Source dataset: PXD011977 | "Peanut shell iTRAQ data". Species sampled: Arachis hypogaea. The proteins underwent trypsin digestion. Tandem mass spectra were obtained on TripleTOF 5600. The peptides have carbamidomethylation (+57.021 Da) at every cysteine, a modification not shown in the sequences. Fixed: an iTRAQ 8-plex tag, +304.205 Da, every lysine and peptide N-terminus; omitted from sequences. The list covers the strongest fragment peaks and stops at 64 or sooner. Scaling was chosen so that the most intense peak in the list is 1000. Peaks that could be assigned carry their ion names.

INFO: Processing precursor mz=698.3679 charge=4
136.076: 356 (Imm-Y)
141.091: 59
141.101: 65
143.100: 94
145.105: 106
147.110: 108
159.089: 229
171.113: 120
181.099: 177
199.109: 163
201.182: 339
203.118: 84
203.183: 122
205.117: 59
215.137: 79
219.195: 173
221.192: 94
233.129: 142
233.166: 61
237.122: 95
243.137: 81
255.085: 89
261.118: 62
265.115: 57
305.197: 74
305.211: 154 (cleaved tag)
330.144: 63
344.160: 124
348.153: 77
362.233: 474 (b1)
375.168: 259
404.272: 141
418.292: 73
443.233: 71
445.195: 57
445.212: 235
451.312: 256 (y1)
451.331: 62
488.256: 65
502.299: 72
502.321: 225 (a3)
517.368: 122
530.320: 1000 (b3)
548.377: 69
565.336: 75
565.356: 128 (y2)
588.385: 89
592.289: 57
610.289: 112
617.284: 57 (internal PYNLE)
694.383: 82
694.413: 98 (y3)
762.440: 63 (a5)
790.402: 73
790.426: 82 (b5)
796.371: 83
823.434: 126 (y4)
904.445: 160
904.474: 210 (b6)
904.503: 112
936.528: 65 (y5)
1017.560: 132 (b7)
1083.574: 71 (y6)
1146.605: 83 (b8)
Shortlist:
- GPAPYNLEVPTYTFLEENK [99%]
Modifications: only the fixed ones | Calculated mass: 2789.4737 Da | Bonds covered: 12 of 18 | Observed mass: 2789.442 Da | Order not fixed by the main ion series: P2-A3, P4-Y5, V9-T13